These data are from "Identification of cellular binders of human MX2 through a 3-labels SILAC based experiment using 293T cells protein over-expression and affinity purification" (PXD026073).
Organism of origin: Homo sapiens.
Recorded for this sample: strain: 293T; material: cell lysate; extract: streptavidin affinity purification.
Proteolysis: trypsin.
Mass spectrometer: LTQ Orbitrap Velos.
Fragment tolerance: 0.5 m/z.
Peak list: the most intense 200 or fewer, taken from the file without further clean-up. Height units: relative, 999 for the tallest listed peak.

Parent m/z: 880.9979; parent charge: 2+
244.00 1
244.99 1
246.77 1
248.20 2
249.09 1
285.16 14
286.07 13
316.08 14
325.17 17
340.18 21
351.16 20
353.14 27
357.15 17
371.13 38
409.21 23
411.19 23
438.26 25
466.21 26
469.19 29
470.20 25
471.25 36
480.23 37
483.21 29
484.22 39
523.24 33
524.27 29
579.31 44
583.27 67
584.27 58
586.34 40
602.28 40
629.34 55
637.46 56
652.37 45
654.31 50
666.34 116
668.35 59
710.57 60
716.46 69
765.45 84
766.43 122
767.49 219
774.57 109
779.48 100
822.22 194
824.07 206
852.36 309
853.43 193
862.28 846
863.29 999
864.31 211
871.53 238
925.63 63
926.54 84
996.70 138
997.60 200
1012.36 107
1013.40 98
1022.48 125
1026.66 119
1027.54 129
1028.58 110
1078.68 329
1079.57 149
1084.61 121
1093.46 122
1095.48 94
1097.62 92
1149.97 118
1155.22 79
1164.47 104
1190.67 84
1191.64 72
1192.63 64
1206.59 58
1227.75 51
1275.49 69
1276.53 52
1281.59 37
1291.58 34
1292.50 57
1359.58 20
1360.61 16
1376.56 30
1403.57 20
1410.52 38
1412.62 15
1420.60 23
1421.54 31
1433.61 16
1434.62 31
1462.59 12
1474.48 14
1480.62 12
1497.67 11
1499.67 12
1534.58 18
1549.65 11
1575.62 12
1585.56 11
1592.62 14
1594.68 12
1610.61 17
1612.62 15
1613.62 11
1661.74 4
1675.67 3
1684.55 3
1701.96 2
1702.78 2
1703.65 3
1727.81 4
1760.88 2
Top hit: LLLEQAANEIWESIK[Label:2H(4)] [90%]
Mods: a SILAC label on K15 | Elemental formula: C80H125[2H]4N19O25 | Calculated monoisotopic mass: 1759.9658 Da | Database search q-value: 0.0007 | Protein match: Ubiquitin-like modifier-activating enzyme ATG7 (ATG7, O95352) | Residues: 103-117 | Species: Homo sapiens | Order taken from the database: I14-K15
What each peak is:
340.18 → b3
351.16 → y3
469.19 → b4
480.23 → y4
579.31 → b5-H2O
666.34 → y5
668.35 → b6
779.48 → y6
853.43 → b8
1022.48 → y8
1093.46 → y9
1095.48 → b10
1164.47 → y10
1281.59 → b11
1292.50 → y11
1421.54 → y12
1497.67 → b13